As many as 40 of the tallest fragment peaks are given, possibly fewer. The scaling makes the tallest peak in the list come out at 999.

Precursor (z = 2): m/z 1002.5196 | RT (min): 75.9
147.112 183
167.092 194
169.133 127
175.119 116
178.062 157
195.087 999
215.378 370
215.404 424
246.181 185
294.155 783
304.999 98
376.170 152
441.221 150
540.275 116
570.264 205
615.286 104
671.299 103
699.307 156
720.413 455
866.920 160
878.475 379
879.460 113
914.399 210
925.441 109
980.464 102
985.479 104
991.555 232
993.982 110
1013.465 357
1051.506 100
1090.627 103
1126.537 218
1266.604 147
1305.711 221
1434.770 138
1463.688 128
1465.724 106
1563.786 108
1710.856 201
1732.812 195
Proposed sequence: unknown

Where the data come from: The protease here was trypsin. MS2 spectra: HCD, acquired on Q Exactive HF-X.